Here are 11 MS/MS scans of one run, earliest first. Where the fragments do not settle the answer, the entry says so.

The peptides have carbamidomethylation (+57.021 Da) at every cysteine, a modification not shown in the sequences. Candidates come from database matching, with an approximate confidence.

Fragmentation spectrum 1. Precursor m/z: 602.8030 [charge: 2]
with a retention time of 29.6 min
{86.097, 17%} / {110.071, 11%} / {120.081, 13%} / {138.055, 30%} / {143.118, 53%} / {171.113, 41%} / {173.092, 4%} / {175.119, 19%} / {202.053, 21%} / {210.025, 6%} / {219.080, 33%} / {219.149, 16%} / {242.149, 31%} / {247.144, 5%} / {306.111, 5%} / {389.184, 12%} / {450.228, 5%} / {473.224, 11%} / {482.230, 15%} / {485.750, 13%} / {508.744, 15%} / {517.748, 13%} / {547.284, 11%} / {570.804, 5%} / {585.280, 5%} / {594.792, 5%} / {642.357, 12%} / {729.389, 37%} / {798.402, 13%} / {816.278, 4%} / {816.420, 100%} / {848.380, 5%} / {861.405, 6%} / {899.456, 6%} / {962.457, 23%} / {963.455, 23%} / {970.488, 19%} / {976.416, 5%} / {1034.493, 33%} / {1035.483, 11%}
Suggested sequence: AVAM[Oxidation]SSTD[Dehydrated]GLVR (prob. 65%); else AVAM[Oxidation]SST[Dehydrated]DGLVR (prob. 25%)
Marked peaks (best match): y1 = 175.119, y6 = 642.357, y7 = 729.389, y8 = 816.420, y9 = 963.455, y9^2 = 482.230, y10 = 1034.493, y10^2 = 517.748, b2 = 171.113, b3 = 242.149, b4 = 389.184, y8-H2O = 798.402, y9-CH4SO = 899.456, y9-H2O^2 = 473.224, y10-CH4SO = 970.488, y10-CH4SO^2 = 485.750, y10-H2O^2 = 508.744, a2 = 143.118, prec-CH4SO^2 = 570.804, int AM[Oxidation] = 219.080, int AM[Oxidation]S = 306.111, immonium L/I = 86.097

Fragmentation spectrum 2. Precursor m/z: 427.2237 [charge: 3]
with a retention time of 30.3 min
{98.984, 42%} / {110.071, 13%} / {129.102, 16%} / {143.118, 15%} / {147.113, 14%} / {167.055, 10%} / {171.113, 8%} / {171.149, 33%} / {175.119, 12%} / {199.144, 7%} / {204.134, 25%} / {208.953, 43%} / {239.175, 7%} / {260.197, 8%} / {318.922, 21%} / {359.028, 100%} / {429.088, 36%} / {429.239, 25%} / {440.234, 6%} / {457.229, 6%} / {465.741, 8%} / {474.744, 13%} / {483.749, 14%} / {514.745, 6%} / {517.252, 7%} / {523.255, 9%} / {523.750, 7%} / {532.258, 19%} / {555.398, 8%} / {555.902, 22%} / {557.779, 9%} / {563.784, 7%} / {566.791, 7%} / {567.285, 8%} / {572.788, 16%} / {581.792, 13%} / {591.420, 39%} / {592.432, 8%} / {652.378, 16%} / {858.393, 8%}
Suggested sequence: VVDSLGRPIDGK with an aluminium ion in place of three protons (+23.958 Da); the site is not settled (prob. 40%)
Marked peaks: y1 = 147.113, y2 = 204.134, y8^2 = 440.234, y9^2 = 483.749, b2 = 199.144, b11^2 = 567.285, y1-H2O = 129.102, y9-H2O^2 = 474.744, y10-H2O^2 = 532.258, y11-H2O^2 = 581.792, a2 = 171.149

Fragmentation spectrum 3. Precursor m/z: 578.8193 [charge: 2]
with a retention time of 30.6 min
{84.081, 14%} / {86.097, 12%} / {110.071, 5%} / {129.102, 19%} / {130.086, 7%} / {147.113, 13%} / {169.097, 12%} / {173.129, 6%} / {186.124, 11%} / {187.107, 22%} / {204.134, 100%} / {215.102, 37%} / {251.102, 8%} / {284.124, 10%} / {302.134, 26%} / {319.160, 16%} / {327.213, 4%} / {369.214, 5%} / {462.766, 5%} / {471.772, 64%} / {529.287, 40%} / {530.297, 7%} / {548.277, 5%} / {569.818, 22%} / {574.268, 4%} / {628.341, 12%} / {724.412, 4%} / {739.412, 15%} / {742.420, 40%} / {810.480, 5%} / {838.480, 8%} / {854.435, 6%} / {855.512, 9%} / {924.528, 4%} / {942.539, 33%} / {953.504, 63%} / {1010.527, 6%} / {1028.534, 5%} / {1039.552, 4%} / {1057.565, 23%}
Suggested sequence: VDSLGRPIDGK (prob. 99%)
Calculated monoisotopic mass: 1155.6248 Da | Bonds covered: 8 of 10 | Order taken from the database: G5-R6, P7-I8
Marked peaks: y1 = 147.113, y2 = 204.134, y3 = 319.160, y7 = 742.420, y8 = 855.512, y9 = 942.539, y9^2 = 471.772, y10 = 1057.565, y10^2 = 529.287, b2 = 215.102, b3 = 302.134, b6 = 628.341, b8 = 838.480, b9 = 953.504, b10 = 1010.527, y1-H2O = 129.102, y1-NH3 = 130.086, y2-H2O = 186.124, y7-H2O = 724.412, y9-H2O = 924.528, y9-H2O^2 = 462.766, y10-H2O = 1039.552, b3-H2O = 284.124, a2 = 187.107, a8 = 810.480, prec-H2O^2 = 569.818, int LGR = 327.213, immonium K-NH3 = 84.081, immonium L/I = 86.097

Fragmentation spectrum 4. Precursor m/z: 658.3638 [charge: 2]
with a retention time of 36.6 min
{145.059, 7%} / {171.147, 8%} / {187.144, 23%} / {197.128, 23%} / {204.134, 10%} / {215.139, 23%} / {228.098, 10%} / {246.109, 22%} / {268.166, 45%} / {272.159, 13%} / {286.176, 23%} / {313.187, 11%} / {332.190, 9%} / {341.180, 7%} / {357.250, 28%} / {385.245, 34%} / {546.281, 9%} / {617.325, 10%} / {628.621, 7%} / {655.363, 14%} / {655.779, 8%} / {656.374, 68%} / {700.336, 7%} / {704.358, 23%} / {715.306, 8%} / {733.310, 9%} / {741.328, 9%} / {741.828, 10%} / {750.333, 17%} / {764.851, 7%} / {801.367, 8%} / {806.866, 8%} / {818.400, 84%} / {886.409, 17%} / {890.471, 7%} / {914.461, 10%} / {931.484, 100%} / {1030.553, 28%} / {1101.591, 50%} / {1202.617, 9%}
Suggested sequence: ITAVINSADVQGK (prob. 99%)
Calculated monoisotopic mass: 1314.7143 Da | Bonds covered: 8 of 12 | Order taken from the database: I1-T2, A8-V10, G12-K13
Marked peaks: y2 = 204.134, y3 = 332.190, y6 = 617.325, y7 = 704.358, y8 = 818.400, y9 = 931.484, y10 = 1030.553, y11 = 1101.591, b2 = 215.139, b3 = 286.176, b4 = 385.245, y8-NH3 = 801.367, y9-NH3 = 914.461, b2-H2O = 197.128, b3-H2O = 268.166, a2 = 187.144, a4 = 357.250, int TAV = 272.159

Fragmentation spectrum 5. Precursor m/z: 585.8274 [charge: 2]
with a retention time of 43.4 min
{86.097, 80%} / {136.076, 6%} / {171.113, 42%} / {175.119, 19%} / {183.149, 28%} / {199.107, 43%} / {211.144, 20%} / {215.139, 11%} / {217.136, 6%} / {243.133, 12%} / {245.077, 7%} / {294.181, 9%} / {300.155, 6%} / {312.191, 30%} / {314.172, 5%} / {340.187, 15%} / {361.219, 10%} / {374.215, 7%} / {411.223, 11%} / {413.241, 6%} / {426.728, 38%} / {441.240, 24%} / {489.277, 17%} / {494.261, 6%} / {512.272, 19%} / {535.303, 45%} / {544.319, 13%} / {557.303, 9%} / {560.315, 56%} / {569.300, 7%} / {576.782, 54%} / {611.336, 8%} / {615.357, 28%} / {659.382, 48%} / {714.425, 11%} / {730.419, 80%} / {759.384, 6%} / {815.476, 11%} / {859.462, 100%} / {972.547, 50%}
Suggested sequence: TPIEAVAQSVR (prob. 99%)
Calculated monoisotopic mass: 1169.6404 Da | Bonds covered: 9 of 10 | Order taken from the database: S9-V10
Marked peaks: y1 = 175.119, y3 = 361.219, y4 = 489.277, y5 = 560.315, y6 = 659.382, y7 = 730.419, y8 = 859.462, y9 = 972.547, y10^2 = 535.303, b2 = 199.107, b3 = 312.191, b5 = 512.272, b6 = 611.336, b3-H2O = 294.181, b5-H2O = 494.261, a2 = 171.113, int PI-CO = 183.149, int PI = 211.144, int IE-CO = 215.139, int IE = 243.133, int EAV = 300.155, int IEA = 314.172, int PIE = 340.187, int PIEA = 411.223, int IEAV = 413.241, immonium L/I = 86.097

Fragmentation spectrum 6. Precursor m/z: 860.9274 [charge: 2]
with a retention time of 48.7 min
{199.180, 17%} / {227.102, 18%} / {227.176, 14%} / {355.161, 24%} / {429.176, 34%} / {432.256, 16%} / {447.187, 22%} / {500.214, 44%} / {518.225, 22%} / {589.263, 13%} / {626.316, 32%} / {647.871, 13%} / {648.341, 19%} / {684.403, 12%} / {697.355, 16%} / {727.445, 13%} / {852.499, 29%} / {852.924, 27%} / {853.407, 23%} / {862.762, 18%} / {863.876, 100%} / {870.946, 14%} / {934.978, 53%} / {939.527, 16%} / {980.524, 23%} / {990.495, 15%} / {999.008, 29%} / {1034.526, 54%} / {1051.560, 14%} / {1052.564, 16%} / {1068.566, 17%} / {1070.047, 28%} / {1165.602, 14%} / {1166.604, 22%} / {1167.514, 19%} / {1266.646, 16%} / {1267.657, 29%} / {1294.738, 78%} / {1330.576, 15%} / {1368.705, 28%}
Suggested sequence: PEQTTNATDAFIGTVR (prob. 40%)
Marked peaks: y4 = 432.256, b2 = 227.102, b3 = 355.161

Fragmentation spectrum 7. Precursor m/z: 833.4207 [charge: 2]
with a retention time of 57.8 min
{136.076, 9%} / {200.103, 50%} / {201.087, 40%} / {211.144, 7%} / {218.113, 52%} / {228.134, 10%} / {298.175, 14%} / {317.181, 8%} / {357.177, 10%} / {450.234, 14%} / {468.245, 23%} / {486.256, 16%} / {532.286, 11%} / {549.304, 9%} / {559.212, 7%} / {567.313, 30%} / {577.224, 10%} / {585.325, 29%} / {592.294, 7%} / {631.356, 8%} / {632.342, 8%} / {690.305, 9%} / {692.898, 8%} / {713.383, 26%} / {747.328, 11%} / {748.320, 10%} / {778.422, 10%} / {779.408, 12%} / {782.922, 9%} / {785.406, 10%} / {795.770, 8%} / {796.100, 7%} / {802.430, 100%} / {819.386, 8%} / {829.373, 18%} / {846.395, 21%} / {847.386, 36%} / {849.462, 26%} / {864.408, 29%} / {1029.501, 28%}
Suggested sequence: ETYNSLGVPISSTVQA (prob. 90%)
Calculated monoisotopic mass: 1664.8257 Da | Bonds covered: 4 of 15 | Order taken from the database: E1-V8, P9-I10, S11-T13, Q15-A16
Marked peaks: y2 = 218.113, y3 = 317.181, y6 = 592.294, y8 = 802.430, b8 = 864.408, y2-H2O = 200.103, y2-NH3 = 201.087, y8-NH3 = 785.406, b5-H2O = 577.224, b6-H2O = 690.305, b7-H2O = 747.328, b7-NH3 = 748.320, b8-H2O = 846.395, b8-NH3 = 847.386, int PI = 211.144, int VQ = 228.134, int PIS = 298.175, int PISST = 486.256, int PISSTV = 585.325, immonium Y = 136.076

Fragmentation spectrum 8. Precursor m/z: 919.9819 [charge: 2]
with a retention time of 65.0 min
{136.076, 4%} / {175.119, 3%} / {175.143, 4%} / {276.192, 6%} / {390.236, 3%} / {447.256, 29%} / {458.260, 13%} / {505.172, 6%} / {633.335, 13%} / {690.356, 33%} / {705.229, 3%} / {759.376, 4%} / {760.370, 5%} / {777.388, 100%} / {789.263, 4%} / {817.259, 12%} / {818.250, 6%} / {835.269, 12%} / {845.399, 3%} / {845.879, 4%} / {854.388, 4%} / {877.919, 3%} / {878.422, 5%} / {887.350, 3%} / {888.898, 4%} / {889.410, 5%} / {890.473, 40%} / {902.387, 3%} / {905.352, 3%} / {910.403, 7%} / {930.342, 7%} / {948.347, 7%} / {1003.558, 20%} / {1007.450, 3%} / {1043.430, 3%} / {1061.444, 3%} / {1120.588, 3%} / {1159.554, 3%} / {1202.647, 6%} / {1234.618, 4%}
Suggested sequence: ISYAGLNGYIDTIPVDK (prob. 60%)
Marked peaks: y4 = 458.260, y10 = 1120.588, y11 = 1234.618, b8-NH3 = 759.376, immonium Y = 136.076

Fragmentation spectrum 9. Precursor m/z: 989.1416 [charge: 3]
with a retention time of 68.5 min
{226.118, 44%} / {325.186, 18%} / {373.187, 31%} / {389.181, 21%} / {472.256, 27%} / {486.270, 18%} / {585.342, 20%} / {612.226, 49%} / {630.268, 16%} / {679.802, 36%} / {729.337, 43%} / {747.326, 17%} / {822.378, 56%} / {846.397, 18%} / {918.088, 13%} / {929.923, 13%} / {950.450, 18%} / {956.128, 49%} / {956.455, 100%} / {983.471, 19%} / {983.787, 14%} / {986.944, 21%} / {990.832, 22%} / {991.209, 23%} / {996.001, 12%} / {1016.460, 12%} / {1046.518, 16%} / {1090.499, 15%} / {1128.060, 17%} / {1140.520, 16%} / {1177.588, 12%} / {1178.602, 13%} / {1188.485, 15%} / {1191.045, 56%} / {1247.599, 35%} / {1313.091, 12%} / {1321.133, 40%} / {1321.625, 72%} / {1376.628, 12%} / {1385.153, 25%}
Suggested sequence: VPQFITTFAQYDRPLPDQHVYGSGND (prob. 90%)
Calculated monoisotopic mass: 2964.4042 Da | Bonds covered: 9 of 25 | Order taken from the database: V1-P2, T7-F8, A9-L15, P16-H19, Y21-D26
Marked peaks: y6 = 612.226, y11 = 1188.485, y18^2 = 1016.460, y20^2 = 1140.520, y21^2 = 1191.045, y22^2 = 1247.599, y23^2 = 1321.133, y24^2 = 1385.153, b3 = 325.186, b4 = 472.256, b5 = 585.342, b19^2 = 1128.060, b20^2 = 1177.588, y24-NH3^2 = 1376.628, prec-NH3^3 = 983.471, int PQF = 373.187, int PQFI = 486.270, y23^2 iso1 = 1321.625

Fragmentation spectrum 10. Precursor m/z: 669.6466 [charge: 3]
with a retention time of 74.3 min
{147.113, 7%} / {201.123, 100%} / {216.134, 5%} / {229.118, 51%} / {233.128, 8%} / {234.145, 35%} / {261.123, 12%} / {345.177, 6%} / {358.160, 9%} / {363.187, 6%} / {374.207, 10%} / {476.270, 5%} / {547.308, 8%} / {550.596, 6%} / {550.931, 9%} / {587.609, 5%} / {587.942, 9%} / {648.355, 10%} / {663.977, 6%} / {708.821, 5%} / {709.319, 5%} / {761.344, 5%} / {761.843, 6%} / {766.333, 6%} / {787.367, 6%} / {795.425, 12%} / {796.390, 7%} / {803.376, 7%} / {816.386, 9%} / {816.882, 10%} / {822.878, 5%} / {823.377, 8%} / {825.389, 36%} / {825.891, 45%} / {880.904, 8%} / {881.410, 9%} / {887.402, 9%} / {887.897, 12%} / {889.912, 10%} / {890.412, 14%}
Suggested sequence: DLEPYIINSEFTALESK, carrying a calcium ion in place of two protons (+37.947 Da) at an undetermined site (prob. 90%)
Marked peaks: y1 = 147.113, y2 = 234.145, y3 = 363.187, y4 = 476.270, y5 = 547.308, y6 = 648.355, y7 = 795.425, y14^2 = 825.389, y14^3 = 550.596, y15^2 = 889.912, b2 = 229.118, b3 = 358.160, y2-H2O = 216.134, y3-H2O = 345.177, y14-H2O^2 = 816.386, y14-NH3^2 = 816.882, y15-H2O^2 = 880.904, a2 = 201.123, prec-NH3^3 = 663.977, int PY-CO = 233.128, int PY = 261.123, int PYI = 374.207, y14^3 iso1 = 550.931, y14^2 iso1 = 825.891, y15-H2O^2 iso1 = 881.410, y15^2 iso1 = 890.412

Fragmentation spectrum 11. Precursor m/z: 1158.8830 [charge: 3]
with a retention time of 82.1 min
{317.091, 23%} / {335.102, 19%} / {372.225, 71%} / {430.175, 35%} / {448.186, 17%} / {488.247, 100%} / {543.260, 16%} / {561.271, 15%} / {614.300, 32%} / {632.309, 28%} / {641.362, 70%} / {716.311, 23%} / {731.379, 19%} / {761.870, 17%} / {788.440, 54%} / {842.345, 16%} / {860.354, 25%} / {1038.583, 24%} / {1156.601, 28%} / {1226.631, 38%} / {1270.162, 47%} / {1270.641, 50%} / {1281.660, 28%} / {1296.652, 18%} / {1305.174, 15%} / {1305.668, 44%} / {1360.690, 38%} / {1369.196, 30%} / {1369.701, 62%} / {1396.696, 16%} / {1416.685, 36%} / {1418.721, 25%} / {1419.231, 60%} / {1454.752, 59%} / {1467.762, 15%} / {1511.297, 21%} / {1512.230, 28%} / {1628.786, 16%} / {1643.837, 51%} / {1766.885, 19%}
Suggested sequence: unidentified

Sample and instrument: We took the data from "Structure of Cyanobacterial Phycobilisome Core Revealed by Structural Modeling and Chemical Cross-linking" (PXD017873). Species sampled: Synechocystis sp. PCC 6803 substr. GT-S. The study aims to model the structure of the cyanobacterial phycobilisome core and its coupling to the photosystems. Isolated phycobilisome core preparations were cross-linked with an isotope-coded cross-linker, and the cross-links were identified by mass spectrometry. The cross-link restraints were combined with homology modeling. Experimental condition: treatment: BS3 chemical cross-linking. Digestion of the proteins employed trypsin. The spectra were recorded on Q Exactive HF.